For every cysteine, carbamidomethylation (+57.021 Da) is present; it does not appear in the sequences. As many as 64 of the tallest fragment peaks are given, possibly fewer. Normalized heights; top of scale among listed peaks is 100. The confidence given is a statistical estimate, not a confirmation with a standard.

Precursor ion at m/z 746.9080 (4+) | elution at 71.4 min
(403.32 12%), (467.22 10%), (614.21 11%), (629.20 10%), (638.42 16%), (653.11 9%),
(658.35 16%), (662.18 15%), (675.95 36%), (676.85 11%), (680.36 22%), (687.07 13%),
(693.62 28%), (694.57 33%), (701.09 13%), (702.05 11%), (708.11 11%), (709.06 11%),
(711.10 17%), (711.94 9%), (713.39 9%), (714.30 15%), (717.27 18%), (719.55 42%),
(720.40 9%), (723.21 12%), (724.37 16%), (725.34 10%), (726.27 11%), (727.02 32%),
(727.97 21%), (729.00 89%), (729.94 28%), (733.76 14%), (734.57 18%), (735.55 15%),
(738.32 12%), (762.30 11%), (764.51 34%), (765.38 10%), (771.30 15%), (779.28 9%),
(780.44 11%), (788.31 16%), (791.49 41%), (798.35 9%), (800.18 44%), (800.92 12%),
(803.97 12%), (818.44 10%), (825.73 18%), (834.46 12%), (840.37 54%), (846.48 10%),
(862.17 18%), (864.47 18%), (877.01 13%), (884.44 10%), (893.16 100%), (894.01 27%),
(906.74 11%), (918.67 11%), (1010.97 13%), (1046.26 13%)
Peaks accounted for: 693.62: y14(2+) | 729.00: y15(2+) +A | 764.51: y16(2+) +A | 800.18: y17(2+) +A | 864.47: y18(2+) +E | 893.16: y19(2+) +G | 719.55: y23(3+) | 840.37: y26(3+) +FSK | 467.22: b3 +(+210.20)-GAQ
Proposed peptides:
1) (+210.20)-GAQFSKTAAKGEAAAERPGEAAVASSPSK | leaning

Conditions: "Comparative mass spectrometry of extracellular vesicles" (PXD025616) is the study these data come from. Species listed for the study: Homo sapiens and Mus musculus. ITGAV immunoprecipitation with biotinylated antibody and streptavidin magnetic beads; SDS-PAGE in-gel trypsin digestion; nanoLC C18 120 min gradient; Orbitrap Fusion positive-mode DDA, FT MS1 and ion-trap CID MS2. Recorded for this sample: treatment: ITGAV immunoprecipitation; extract: anti-ITGAV pull-down with streptavidin magnetic beads. The protease here was trypsin. Data were collected with CID fragmentation on Orbitrap Fusion Lumos. Expect fragment mass errors of up to 0.5 m/z.